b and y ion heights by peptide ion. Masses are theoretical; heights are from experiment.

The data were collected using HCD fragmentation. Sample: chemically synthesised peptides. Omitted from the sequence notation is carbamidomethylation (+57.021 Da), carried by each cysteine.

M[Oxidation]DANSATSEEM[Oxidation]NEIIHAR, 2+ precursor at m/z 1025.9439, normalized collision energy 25
175.1190	390 = y1
246.1561	360 = y2
263.0696	170 = b2
334.1067	360 = b3
383.2150	999 = y3
448.1497	130 = b4
496.2990	709 = y4
535.1817	140 = b5
609.3831	360 = y5
707.2665	140 = b7
852.4686	130 = y7
859.3941	190 = y15++
894.9127	989 = y16++
999.5040	140 = y8
1128.5466	529 = y9
1257.5892	310 = y10
1344.6212	659 = y11
1445.6689	839 = y12
1516.7061	340 = y13
1555.5886	110 = b14

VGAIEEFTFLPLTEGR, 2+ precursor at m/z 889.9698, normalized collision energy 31
157.0972	130 = b2
175.1190	30 = y1
228.1343	450 = b3
232.1404	140 = y2
341.2183	70 = b4
361.1830	50 = y3
462.2307	80 = y4
470.2609	50 = b5
575.3148	20 = y5
599.3035	60 = b6
655.3430	70 = y11++
672.3675	999 = y6
746.3719	30 = b7
785.4516	400 = y7
847.4196	30 = b8
932.5200	440 = y8
994.4880	20 = b9
1033.5676	629 = y9
1180.6361	509 = y10
1309.6787	340 = y11
1438.7213	300 = y12

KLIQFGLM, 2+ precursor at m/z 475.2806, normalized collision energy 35
150.0583	999 = y1
263.1424	210 = y2
315.7023	20 = b5++
320.1638	30 = y3
344.2130	40 = b6++
355.2704	140 = b3
467.2323	50 = y4
483.3289	180 = b4
595.2908	10 = y5
630.3973	40 = b5
687.4188	300 = b6
800.5029	180 = b7

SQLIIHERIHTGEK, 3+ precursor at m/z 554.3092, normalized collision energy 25
147.1128	40 = y1
216.0979	390 = b2
329.1819	110 = b3
434.2245	20 = y4
442.2660	30 = b4
485.2592	20 = y8++
610.3307	250 = y10++
666.8727	430 = y11++
723.4148	999 = y12++
757.9073	40 = b13++
787.4441	20 = y13++

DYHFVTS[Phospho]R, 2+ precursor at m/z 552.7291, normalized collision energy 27
175.1190	50 = y1
279.0975	40 = b2
342.1173	20 = y2
413.6840	110 = y6++
416.1565	999 = b3
443.1650	20 = y3
542.2334	60 = y4
563.2249	290 = b4
662.2933	170 = b5
689.3018	150 = y5
763.3409	20 = b6
826.3607	50 = y6

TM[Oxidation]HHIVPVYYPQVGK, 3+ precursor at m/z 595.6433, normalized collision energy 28
147.1128	30 = y1
204.1343	70 = y2
249.0903	30 = b2
262.1077	30 = b4++
264.6606	70 = y5++
303.2027	100 = y3
318.6497	280 = b5++
346.1923	60 = y6++
368.1840	490 = b6++
386.1493	40 = b3
416.7104	350 = b7++
431.2613	40 = y4
466.2446	190 = b8++
523.2082	340 = b4
525.7845	789 = y9++
528.3140	999 = y5
547.7762	130 = b9++
575.3188	30 = y10++
629.3079	20 = b10++
636.2922	480 = b5
691.3774	390 = y6
735.3607	859 = b6
854.4407	849 = y7
931.4818	180 = b8
953.5091	150 = y8
1050.5619	539 = y9
1094.5452	100 = b9

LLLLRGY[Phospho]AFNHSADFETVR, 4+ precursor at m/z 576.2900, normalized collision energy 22
227.1754	130 = b2
340.2595	10 = b3
375.2350	20 = y3
617.2721	30 = y15+++
654.9668	100 = y16+++
692.6615	999 = y17+++
730.3561	180 = y18+++
826.4033	20 = b14++
837.4101	10 = y7
899.9374	10 = b15++

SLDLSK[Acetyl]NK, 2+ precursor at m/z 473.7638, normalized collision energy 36
147.1128	60 = y1
201.1234	919 = b2
261.1557	669 = y2
316.1503	470 = b3
431.2613	370 = y3
518.2933	809 = y4
631.3774	440 = y5
746.4043	999 = y6
859.4883	20 = y7